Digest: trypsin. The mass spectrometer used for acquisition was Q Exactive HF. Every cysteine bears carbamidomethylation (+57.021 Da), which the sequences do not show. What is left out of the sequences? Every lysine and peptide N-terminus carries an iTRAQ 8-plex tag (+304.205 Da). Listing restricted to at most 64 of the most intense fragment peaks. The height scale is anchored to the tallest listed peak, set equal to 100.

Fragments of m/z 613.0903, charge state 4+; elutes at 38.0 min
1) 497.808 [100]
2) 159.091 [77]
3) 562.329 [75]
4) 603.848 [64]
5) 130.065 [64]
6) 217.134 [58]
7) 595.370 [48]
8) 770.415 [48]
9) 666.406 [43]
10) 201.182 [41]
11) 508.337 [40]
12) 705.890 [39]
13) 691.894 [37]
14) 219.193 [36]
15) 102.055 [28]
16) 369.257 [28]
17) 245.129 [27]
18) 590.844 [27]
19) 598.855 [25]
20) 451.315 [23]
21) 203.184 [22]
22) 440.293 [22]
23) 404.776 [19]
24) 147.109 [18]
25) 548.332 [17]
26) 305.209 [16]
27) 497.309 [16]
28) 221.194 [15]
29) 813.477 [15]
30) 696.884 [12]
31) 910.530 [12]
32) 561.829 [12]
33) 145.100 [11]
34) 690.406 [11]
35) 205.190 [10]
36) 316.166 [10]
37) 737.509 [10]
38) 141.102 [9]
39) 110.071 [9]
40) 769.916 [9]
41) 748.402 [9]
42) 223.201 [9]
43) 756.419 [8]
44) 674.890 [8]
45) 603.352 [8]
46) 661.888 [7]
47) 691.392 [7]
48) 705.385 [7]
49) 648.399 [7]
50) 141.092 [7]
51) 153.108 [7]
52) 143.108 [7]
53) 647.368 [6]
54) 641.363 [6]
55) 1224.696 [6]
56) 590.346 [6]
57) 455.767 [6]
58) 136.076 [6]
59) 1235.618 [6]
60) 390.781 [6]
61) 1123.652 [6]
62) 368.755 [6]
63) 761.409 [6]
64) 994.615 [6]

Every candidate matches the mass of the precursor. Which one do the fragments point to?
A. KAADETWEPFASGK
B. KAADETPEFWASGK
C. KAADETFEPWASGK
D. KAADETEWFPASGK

Candidate A.

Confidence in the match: very high
Peak annotations: b4²⁺ = 497.81, imm. W = 159.09, b5²⁺ = 562.33, b6-H2O²⁺ = 603.85, int PF-CO = 217.13, y3 = 595.37, b8²⁺ = 770.42, y4 = 666.41, y2 = 508.34, b7²⁺ = 705.89, imm. E = 102.06, b1²⁺ = 369.26, int PF = 245.13, y1 = 451.32, b3²⁺ = 440.29, b2²⁺ = 404.78, whole tag = 305.21, y5 = 813.48, b7-H2O²⁺ = 696.88, y6 = 910.53, int PFA = 316.17, b1 = 737.51, y4-H2O = 648.40, b6 = 1224.70, y6²⁺ = 455.77, b5 = 1123.65, b8-H2O²⁺ = 761.41, b4 = 994.62